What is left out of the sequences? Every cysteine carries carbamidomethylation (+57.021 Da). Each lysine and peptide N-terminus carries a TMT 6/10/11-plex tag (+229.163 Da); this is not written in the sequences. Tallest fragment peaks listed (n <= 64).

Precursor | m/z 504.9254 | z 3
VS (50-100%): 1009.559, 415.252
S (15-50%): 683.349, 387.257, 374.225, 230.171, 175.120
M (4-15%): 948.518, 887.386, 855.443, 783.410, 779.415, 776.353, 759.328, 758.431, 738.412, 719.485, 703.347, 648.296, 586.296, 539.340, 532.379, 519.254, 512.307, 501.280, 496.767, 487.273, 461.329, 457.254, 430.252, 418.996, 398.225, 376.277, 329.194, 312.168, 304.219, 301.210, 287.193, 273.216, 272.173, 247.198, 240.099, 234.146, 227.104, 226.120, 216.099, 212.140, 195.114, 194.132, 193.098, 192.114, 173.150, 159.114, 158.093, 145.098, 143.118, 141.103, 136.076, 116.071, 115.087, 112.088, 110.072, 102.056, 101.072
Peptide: GQPPQQEEQSR
Confidence: 0.99
Modified residues: only the fixed ones | Formula: C59[13C]4H102N19[15N]O23 | Theoretical neutral mass: 1511.7531 Da | Intensity explained: 40% | Protein: Probable periplasmic serine endoprotease DegP-like (H16_A2560, Q0K8M8) | Residues: 98-108 | Taxon: Cupriavidus necator | Order not fixed by the main ion series: P4-Q5, E8-S10
Fragment matches: {"101.072": "imm Q", "102.056": "imm E", "112.088": "imm R-NH3", "158.093": "y1-NH3", "175.120": "y1", "230.171": "intact tag", "287.193": "b1", "387.257": "a2", "398.225": "b2-NH3", "415.252": "b2", "512.307": "b3", "519.254": "y4", "648.296": "y5", "759.328": "y6-NH3", "776.353": "y6", "887.386": "y7-NH3"}

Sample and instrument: The sample was obtained from Cupriavidus necator H16. The sample: strain: H16; material: cells. The peptides result from digestion with trypsin. Spectra from Q Exactive. The peak lists were processed by MaxQuant, which moves fragments of known charge to their 1+ m/z.